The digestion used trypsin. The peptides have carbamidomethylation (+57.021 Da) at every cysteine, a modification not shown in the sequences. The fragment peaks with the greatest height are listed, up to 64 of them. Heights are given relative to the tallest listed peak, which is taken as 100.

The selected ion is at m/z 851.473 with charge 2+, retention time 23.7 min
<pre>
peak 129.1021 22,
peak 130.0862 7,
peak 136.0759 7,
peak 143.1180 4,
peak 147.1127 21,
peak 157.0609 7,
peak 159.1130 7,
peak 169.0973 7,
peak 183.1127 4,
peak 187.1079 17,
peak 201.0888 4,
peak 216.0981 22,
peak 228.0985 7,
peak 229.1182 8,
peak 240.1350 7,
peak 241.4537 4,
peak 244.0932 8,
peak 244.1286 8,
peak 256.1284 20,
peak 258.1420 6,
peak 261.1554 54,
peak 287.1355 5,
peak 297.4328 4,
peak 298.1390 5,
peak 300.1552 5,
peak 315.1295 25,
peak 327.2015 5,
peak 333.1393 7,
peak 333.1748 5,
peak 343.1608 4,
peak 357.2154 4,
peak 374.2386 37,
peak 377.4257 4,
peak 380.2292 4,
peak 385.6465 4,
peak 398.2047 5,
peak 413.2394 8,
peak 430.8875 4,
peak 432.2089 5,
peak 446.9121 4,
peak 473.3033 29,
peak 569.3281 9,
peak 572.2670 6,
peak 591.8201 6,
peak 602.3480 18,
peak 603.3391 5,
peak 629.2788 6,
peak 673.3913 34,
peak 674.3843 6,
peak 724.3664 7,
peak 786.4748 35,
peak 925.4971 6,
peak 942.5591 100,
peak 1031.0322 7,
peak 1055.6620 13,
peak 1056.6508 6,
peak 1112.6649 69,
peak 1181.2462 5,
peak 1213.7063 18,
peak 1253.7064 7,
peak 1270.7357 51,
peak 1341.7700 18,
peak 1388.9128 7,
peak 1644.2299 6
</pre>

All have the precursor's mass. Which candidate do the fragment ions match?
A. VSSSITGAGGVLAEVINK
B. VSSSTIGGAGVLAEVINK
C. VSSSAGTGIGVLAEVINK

The answer is VSSSAGTGIGVLAEVINK, option C. The b and y ions that match come to 10 for A, 10 for B and 14 for C.

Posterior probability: 99%
Annotated peaks:
y1 +K: 147.1127
y2 +N: 261.1554
y3 +I: 374.2386
y4 +V: 473.3033
y5 +E: 602.3480
y6 +A: 673.3913
y7 +L: 786.4748
y9 +GV: 942.5591
y11 +GI: 1112.6649
y12 +T: 1213.7063
y13 +G: 1270.7357
y14 +A: 1341.7700
b2 +VS: 187.1079
b5 +SSA: 432.2089
y1-H2O: 129.1021
y1-NH3: 130.0862
y2-NH3: 244.1286
y3-NH3: 357.2154
y13-NH3: 1253.7064
b2-H2O: 169.0973
b3-H2O: 256.1284
b4-H2O: 343.1608
b7-H2O: 572.2670
a2: 159.1130
AE internal: 201.0888
SAG internal: 216.0981
EV internal: 229.1182
AGTG internal: 287.1355
AEV internal: 300.1552
VIN internal: 327.2015
SSSA internal: 333.1393
VLAE internal: 413.2394